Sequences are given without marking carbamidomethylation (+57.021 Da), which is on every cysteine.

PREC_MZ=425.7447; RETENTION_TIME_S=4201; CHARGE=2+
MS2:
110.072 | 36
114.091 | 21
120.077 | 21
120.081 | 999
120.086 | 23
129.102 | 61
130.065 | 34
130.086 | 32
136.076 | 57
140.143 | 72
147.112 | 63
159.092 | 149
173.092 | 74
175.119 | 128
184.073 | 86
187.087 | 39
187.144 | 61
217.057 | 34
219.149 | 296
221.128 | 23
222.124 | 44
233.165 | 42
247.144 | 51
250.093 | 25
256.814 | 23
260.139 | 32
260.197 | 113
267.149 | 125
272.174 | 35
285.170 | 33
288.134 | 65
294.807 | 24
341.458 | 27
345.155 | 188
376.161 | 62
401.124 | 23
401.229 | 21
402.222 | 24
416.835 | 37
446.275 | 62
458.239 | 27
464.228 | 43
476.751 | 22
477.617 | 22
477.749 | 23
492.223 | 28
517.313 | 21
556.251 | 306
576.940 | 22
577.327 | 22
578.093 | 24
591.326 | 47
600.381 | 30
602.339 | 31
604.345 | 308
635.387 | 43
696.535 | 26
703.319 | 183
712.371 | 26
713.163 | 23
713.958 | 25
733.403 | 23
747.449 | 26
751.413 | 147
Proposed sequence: VFSAWIK (99%)
PTMs: none; Monoisotopic mass: 849.4749 Da; Bonds covered: 6 of 6; From protein: Actin-related protein 2/3 complex subunit (A0A0F7SIZ5); Position in protein: 173-179; Measured neutral mass: 849.475 Da; Order not fixed by the main ion series: none
Fragment matches:
mz,ion
147.112,y1
260.197,y2
446.275,y3
517.313,y4
604.345,y5
751.413,y6
247.144,b2
129.102,y1-H2O
130.086,y1-NH3
733.403,y6-H2O
219.149,a2
345.155,internal-SAW
458.239,internal-SAWI
492.223,internal-FSAW
120.081,F immonium
159.092,W immonium

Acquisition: Source organism: Phaffia rhodozyma. Recorded for this sample: strain: CBS 6938; material: cells; time: 12 h culture; extract: K-ε-GG ubiquitin remnant peptide enrichment. The proteins underwent trypsin digestion. Acquired on Q Exactive HF-X with HCD.